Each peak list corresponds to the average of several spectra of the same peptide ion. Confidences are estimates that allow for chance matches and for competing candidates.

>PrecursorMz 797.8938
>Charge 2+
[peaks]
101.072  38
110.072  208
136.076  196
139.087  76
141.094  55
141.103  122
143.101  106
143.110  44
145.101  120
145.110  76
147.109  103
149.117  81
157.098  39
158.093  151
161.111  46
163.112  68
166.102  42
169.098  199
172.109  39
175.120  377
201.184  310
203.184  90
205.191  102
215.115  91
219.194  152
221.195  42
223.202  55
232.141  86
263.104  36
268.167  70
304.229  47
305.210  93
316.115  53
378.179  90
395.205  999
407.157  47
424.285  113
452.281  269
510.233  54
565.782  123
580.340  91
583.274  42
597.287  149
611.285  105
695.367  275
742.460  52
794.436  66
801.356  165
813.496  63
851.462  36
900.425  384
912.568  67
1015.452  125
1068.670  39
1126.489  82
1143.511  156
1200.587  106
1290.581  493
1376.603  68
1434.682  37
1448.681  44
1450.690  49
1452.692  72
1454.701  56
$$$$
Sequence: (+304.21)-FQDVGSFDYGR (very high)
Mods: an iTRAQ 8-plex tag on the N-terminus | Elemental formula: C65[13C]7H103N18[15N]O22 | Theoretical neutral mass: 1593.7730 Da | Share of listed intensity explained: 53% | Bond coverage: 9 of 10 | Source protein: Outer membrane porin C (ompC, P06996) | Residues: 103-113 | Order taken from the database: S6-F7
Fragment ions: 175.12 [y1]; 232.14 [y2]; 395.21 [y3]; 510.23 [y4]; 801.36 [y7]; 900.43 [y8]; 1015.45 [y9]; 1143.51 [y10]; 452.28 [b1]; 580.34 [b2]; 695.37 [b3]; 794.44 [b4]; 851.46 [b5]; 1200.59 [b8]; 158.09 [y1-NH3]; 215.12 [y2-NH3]; 378.18 [y3-NH3]; 1126.49 [y10-NH3]; 424.29 [a1]; 157.10 [int(VG)]; 263.10 [int(FD)]; 407.16 [int(GSFD)]; 101.07 [Imm-Q]; 136.08 [Imm-Y]; 305.21 [cleaved tag]

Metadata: Source organism: Escherichia coli. Fragmented using HCD.